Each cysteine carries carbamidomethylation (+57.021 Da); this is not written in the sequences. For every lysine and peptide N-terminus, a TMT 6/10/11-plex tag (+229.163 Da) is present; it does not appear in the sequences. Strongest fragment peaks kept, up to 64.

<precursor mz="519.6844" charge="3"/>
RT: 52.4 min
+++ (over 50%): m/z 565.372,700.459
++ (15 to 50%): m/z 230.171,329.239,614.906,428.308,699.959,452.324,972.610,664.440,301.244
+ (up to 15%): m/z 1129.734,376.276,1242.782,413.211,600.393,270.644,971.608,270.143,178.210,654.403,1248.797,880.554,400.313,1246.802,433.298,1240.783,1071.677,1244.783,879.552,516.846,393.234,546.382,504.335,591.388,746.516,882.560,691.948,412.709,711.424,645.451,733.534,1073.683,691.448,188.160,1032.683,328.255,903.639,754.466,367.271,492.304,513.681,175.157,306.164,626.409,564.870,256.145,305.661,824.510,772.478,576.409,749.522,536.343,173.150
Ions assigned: 376.276 [y1 +K]; 733.534 [y2 +K]; 367.271 [y2++]; 903.639 [y4 +GI]; 452.324 [y4++]; 1032.683 [y5 +E]; 516.846 [y5++]; 1129.734 [y6 +P]; 565.372 [y6++]; 614.906 [y7++ +V]; 329.239 [b1 +V]; 428.308 [b2 +V]; 654.403 [b4 +PE]; 711.424 [b5 +G]; 824.510 [b6 +I]; 591.388 [b7++ +K]; 301.244 [a1]; 400.313 [a2]; 626.409 [a4]; 513.681 [p-H2O+++]; 754.466 [int PEGIK]; 230.171 [intact tag]
Peptide call: VVPEGIKK (almost certain)
Molecular formula: C64[13C]12H132N13[15N]3O17 | Calculated mass: 1556.0270 Da | Error: +2.8 ppm | Explained intensity: 56% | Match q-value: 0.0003

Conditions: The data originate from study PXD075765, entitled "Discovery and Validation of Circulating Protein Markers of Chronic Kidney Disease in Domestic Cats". Material from Felis catus was analysed. The study sought serum protein biomarkers for early detection of chronic kidney disease in domestic cats. Serum from cats with chronic kidney disease and healthy control cats was profiled by shotgun proteomics in two independent cohorts. Proteolysis was carried out with trypsin. Tandem mass spectra were obtained on Orbitrap Fusion Lumos.